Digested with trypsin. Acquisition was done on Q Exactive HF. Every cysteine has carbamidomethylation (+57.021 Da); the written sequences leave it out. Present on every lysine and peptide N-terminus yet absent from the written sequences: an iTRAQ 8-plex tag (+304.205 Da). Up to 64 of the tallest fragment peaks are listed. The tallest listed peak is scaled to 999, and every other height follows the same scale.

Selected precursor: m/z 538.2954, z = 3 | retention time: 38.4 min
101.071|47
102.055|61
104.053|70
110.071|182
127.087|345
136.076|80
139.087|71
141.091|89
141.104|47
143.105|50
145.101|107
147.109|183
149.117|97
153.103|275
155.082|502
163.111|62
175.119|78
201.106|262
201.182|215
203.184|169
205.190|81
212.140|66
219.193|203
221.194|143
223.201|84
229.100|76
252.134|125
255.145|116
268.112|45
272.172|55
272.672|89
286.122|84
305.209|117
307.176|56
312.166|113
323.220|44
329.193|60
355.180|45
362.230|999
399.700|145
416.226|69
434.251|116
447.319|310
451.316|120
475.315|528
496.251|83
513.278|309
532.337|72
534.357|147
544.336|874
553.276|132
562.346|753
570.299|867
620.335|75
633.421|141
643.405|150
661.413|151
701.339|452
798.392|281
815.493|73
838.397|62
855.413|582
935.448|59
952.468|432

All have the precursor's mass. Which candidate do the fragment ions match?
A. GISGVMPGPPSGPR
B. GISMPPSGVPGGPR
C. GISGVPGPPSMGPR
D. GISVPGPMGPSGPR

D, peptide GISVPGPMGPSGPR.

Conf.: 0.99
Annotated peaks:
104.053 M immonium
127.087 internal PG-CO
155.082 internal PG
175.119 y1
201.106 internal PM-CO
229.100 internal PM
252.134 internal PGP
255.145 y2-NH3
272.172 y2
286.122 internal GPM
312.166 y3-NH3
329.193 y3
362.230 b1
399.700 y8^2+
416.226 y4
447.319 a2
475.315 b2
496.251 y5-NH3
513.278 y5
534.357 a3
544.336 b3-H2O
553.276 y6-NH3
562.346 b3
570.299 y6
633.421 a4
643.405 b4-H2O
661.413 b4
701.339 y7
798.392 y8
815.493 b6
855.413 y9
935.448 y10-NH3
952.468 y10